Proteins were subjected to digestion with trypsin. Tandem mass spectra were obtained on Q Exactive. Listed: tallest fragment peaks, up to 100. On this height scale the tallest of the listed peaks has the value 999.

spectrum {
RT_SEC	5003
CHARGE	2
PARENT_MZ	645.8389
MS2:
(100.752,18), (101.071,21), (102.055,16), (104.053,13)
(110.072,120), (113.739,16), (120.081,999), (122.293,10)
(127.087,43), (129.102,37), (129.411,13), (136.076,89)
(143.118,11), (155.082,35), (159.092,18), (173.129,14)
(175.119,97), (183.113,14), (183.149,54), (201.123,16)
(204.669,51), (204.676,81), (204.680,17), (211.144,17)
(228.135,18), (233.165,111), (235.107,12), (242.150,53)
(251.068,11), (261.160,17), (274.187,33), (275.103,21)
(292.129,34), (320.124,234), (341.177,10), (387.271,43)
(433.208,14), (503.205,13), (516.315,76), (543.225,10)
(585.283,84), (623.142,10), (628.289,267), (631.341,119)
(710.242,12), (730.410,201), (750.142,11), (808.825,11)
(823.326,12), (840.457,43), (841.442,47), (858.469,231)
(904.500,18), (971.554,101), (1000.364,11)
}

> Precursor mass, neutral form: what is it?
The calculation (m/z − 1.00728) × 2 returns 1289.663 Da.

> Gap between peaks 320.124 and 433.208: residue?
The residue matching the gap of 113.084 is leucine or isoleucine (L/I), residue mass 113.084.

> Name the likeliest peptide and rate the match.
{"DGFLQVDELVR": 0.99}

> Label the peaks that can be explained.
Q immonium 101.071, E immonium 102.055, F immonium 120.081, y1+ 175.119, internal-QV 228.135, internal-FL-CO 233.165, internal-LQ 242.150, internal-FL 261.160, y2+ 274.187, a3+ 292.129, b3+ 320.124, y3+ 387.271, b4+ 433.208, y4+ 516.315, y5+ 631.341, y6+ 730.410, y7-H2O+ 840.457, y7-NH3+ 841.442, y7+ 858.469, y8+ 971.554